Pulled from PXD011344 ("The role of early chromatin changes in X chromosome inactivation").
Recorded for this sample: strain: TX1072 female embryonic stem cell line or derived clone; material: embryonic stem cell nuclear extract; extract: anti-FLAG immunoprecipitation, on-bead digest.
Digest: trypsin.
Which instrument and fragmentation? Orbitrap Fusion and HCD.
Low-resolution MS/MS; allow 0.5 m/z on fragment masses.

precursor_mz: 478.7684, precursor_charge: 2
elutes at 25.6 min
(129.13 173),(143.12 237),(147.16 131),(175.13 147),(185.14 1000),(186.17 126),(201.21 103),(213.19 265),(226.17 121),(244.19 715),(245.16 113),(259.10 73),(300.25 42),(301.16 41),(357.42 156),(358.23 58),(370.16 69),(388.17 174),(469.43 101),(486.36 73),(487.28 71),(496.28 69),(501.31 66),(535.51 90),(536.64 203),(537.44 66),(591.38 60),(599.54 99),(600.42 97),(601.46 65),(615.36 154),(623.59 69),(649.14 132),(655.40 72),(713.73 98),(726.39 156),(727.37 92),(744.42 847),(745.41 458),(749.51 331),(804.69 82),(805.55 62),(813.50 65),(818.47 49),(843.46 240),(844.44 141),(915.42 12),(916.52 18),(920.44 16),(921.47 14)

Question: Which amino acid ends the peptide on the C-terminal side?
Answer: The residue is lysine (K).

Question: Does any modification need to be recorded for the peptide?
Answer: No.

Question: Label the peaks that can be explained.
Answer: 147.16 y1 +K | 244.19 y2 +P | 357.42 y3 +L | 486.36 y4 +E | 615.36 y5 +E | 744.42 y6 +E | 843.46 y7 +V | 213.19 b2 +LV | 129.13 y1-H2O | 226.17 y2-H2O | 726.39 y6-H2O | 185.14 a2 | 745.41 y6 13C | 844.44 y7 13C

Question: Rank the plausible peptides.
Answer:
  LVEEELPK | confident

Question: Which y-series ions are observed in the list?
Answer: y1, y2, y3, y4, y5, y6 and y7.